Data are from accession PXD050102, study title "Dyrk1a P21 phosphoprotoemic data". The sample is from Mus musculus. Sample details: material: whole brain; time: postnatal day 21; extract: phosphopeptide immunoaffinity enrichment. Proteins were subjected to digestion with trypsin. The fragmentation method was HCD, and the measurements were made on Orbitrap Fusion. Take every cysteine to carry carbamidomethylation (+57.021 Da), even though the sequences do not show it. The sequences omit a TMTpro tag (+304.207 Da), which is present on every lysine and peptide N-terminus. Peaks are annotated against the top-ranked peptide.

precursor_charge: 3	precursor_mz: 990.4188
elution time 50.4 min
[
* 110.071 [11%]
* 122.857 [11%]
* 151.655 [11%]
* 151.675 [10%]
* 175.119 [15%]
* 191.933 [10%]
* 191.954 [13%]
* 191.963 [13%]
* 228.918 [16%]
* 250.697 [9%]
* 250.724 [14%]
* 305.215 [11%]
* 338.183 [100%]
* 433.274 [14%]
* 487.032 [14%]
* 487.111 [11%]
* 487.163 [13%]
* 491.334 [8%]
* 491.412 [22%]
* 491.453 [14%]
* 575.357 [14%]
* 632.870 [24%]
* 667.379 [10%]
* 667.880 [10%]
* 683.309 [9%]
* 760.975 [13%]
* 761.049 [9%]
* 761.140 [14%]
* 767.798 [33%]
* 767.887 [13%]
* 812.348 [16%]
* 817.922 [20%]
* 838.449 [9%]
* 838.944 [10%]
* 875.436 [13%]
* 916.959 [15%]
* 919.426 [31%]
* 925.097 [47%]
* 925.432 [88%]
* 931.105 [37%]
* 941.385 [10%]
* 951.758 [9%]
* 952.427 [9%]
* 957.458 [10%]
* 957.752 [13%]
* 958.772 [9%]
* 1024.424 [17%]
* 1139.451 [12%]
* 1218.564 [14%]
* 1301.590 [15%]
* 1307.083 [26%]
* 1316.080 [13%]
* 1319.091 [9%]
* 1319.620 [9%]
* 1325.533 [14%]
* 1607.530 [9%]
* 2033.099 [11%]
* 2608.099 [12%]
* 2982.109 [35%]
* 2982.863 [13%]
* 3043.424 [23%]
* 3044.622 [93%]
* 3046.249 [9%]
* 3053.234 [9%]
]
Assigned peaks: y1 175.119, y2 338.183, y6 812.348, y7 941.385, b1 433.274, b4(2+) 575.357, b5(2+) 632.870, y8-98 1024.424, y9-98 1139.451, y13-98 1607.530, b6-98(2+) 667.379, b9-98(2+) 817.922, b10-98(2+) 875.436, immonium H 110.071, tag ion 305.215, b6-98(2+) M+1 667.880
Candidate sequences:
* QKFHDS(ph)EGDDT(ph)EETEDYR, probability 99%
Molecular formula: C106[13C]14H181N27[15N]4O52P2
Mass error: +1.6 ppm
Explained intensity: 26%
Bonds covered: 7 of 17
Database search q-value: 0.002
Order not fixed by the main ion series: K2-H4, S6-T11, E13-D16